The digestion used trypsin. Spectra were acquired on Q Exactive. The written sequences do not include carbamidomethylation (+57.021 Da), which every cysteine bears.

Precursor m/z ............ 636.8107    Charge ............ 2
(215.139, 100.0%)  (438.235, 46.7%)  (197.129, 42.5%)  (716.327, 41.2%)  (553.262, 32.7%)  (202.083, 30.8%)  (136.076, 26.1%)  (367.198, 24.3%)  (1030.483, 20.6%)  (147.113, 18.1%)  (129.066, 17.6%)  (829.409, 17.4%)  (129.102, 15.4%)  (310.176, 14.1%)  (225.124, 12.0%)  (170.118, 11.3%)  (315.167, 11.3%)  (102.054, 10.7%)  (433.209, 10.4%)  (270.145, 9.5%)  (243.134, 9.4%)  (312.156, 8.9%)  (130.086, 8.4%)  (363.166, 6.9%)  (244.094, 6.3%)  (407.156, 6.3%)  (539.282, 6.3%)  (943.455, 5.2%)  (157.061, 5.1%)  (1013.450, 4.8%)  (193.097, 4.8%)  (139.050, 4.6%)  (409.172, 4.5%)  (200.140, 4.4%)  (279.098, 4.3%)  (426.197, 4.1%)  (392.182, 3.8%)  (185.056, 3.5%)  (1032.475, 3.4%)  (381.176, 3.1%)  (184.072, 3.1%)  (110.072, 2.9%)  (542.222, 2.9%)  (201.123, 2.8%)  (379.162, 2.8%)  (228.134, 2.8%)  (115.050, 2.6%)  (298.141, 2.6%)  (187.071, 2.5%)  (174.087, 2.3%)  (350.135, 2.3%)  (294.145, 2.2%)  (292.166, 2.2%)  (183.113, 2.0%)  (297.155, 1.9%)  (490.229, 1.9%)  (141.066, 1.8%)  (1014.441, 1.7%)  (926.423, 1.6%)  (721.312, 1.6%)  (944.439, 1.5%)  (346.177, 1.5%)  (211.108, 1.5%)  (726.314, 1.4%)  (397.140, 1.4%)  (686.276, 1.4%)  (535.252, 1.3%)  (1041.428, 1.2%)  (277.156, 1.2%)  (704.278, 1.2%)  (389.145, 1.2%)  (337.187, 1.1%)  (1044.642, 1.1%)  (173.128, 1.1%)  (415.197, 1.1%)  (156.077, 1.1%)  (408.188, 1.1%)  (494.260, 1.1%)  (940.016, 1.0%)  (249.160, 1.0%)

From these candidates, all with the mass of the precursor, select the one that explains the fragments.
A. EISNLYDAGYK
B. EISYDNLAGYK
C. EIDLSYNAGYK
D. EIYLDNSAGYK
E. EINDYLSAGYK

Best fit: A
Matched b and y fragment ions: 10 for A, 7 for B, 6 for C, 6 for D and 6 for E.

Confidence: 99%
Fragment annotation:
- a2, 215.139
- y4, 438.235
- y6, 716.327
- y5, 553.262
- internal-SN, 202.083
- immonium Y, 136.076
- y3, 367.198
- y9, 1030.483
- y1, 147.113
- internal-AG, 129.066
- y7, 829.409
- y1-18, 129.102
- y2, 310.176
- b2-18, 225.124
- internal-ISN, 315.167
- a1, 102.054
- b2, 243.134
- b3-18, 312.156
- y1-17, 130.086
- internal-DAG, 244.094
- internal-YDAG, 407.156
- b5-18, 539.282
- y8, 943.455
- y9-17, 1013.450
- internal-NL-28, 200.140
- internal-YD, 279.098
- b4-18, 426.197
- internal-LYD, 392.182
- internal-SN-18, 184.072
- internal-IS, 201.123
- internal-NL, 228.134
- internal-DA, 187.071
- internal-SN-28, 174.087
- internal-YDA, 350.135
- y2-18, 292.166
- internal-IS-18, 183.113
- internal-ISN-18, 297.155
- y8-17, 926.423
- y5-18, 535.252
- internal-LY, 277.156
- internal-IS-28, 173.128
- internal-LY-28, 249.160